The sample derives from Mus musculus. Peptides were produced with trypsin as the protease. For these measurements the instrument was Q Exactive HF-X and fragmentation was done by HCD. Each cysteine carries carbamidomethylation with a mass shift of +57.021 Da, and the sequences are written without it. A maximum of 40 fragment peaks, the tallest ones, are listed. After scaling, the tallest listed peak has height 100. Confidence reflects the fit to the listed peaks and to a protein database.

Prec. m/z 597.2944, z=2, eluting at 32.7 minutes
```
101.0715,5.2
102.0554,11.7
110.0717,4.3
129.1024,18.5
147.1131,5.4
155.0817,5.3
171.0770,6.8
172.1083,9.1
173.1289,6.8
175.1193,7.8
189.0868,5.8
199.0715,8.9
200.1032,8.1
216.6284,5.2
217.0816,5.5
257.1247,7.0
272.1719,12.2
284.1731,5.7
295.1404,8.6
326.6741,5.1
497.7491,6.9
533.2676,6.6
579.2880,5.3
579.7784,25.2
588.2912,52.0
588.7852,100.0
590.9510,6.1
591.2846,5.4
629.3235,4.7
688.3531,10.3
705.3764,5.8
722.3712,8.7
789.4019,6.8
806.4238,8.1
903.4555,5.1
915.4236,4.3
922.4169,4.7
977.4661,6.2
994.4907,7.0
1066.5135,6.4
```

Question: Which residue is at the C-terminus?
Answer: Arginine, R.

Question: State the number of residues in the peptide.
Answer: The peptide has 11 residues.

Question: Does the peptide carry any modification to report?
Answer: Negative.

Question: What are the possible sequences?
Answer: QAGMTGYGRPR (prob. 99%)

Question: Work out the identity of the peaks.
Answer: [(588.7852, "prec-NH3++"), (588.2912, "prec-H2O++"), (272.1719, "y2+"), (688.3531, "y6-NH3+"), (172.1083, "a2+"), (200.1032, "b2+"), (806.4238, "y7+"), (175.1193, "y1+"), (257.1247, "b3+"), (994.4907, "y9+"), (497.7491, "y9++"), (789.4019, "y7-NH3+"), (533.2676, "y10++"), (977.4661, "y9-NH3+"), (705.3764, "y6+"), (101.0715, "a1+"), (922.4169, "b9+")]

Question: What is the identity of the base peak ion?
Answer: m/z 588.7852, ion prec-NH3++, the whole peptide after loss of ammonia.

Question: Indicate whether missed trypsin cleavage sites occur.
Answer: It has none.

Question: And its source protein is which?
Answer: Transgelin (Tagln, P37804), residues 187 to 197.